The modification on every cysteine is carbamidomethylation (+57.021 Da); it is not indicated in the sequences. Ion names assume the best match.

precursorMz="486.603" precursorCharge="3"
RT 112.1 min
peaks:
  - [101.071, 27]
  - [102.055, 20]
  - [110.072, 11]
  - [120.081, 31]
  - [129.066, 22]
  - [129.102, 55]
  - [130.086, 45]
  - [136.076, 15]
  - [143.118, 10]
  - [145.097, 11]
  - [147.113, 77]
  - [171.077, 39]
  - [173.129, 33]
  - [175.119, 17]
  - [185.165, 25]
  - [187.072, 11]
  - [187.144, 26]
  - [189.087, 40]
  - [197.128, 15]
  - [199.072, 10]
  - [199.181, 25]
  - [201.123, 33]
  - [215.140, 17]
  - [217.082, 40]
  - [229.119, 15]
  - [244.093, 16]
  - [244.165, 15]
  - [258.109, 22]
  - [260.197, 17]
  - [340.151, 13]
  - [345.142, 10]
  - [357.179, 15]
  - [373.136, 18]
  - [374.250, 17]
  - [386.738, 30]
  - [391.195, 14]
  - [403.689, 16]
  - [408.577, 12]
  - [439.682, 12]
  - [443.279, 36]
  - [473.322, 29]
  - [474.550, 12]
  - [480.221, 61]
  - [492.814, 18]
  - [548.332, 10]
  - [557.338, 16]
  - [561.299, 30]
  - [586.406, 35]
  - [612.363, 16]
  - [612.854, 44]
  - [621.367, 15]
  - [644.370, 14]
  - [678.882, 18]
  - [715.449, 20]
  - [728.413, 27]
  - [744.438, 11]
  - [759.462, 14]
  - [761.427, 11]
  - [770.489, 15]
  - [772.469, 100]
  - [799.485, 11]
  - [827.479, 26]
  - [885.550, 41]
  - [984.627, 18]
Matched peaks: 101.071 (imm Q) | 102.055 (imm E) | 129.102 (y1-H2O) | 130.086 (y1-NH3) | 147.113 (y1) | 187.072 (int(GE)) | 189.087 (a2) | 199.072 (b2-H2O) | 201.123 (y2-NH3) | 217.082 (b2) | 229.119 (int(EV)) | 244.093 (int(DQ)) | 258.109 (int(QE)) | 345.142 (b3) | 357.179 (int(QEV)) | 373.136 (int(DQE)) | 374.250 (y3) | 386.738 (y7++) | 443.279 (y8++) | 473.322 (y4) | 492.814 (y9++) | 548.332 (y10-H2O++) | 557.338 (y10++) | 586.406 (y5) | 612.363 (y11-H2O++) | 612.854 (y11-NH3++) | 621.367 (y11++) | 678.882 (y12++) | 715.449 (y6) | 772.469 (y7) | 885.550 (y8) | 984.627 (y9)
Likeliest peptide: TDQEVLGELVRAK, 0.99
Mods: none; Theoretical neutral mass: 1456.7886 Da; Intensity explained: 59%; Protein: Growth hormone-regulated TBC protein 1 (GRTP1, Q5TC63); Residues: 199-211; Taxon: Homo sapiens; Order taken from the database: R11-A12

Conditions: Biological source: Homo sapiens. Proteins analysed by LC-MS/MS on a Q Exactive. Sample details: method: Q Exactive, LC-MS/MS. Protease for the digest: trypsin. The method of fragmentation was HCD.